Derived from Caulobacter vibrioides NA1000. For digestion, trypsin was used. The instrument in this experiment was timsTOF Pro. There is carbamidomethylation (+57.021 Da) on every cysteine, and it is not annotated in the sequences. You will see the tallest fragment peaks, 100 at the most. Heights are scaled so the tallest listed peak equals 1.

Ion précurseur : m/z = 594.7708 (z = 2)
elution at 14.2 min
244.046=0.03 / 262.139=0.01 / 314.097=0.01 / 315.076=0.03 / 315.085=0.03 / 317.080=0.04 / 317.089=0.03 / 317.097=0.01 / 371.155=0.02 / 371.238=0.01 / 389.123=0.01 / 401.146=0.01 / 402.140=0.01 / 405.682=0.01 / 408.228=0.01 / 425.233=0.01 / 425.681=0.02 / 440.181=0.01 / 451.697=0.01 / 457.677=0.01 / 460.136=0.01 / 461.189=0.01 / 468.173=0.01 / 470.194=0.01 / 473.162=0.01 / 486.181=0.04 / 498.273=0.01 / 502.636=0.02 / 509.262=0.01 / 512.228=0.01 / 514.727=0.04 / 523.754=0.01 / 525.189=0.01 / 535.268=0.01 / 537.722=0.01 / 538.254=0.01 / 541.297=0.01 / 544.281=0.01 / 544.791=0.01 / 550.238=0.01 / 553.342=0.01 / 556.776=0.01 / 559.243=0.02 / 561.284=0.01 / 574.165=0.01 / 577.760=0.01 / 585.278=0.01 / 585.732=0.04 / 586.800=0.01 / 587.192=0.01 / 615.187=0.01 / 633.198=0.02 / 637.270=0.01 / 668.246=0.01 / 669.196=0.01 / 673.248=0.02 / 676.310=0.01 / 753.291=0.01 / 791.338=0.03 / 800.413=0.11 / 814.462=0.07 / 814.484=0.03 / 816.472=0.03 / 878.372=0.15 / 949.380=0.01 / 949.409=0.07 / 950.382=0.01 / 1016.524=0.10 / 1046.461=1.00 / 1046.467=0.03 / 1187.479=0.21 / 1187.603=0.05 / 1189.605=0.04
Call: AAPASDDGEEVK, 0.99
PTMs: none
Formula: C48H77N13O22
Theoretical neutral mass: 1187.5306 Da
Mass error: -3.0 ppm
Bond coverage: 7 of 11
Neutral mass: 1187.527 Da
Specificity: one end was not made by the enzyme
Residues the ladder does not order: G8-K12
Peak labels: 1046.461 (y10) | 878.372 (y8) | 949.409 (y9) | 486.181 (int. PASDD) | 514.727 (y10-H2O²⁺) | 791.338 (y7) | 371.155 (int. PASD) | 559.243 (y11²⁺) | 676.310 (y6) | 561.284 (y5) | 550.238 (y11-H2O²⁺)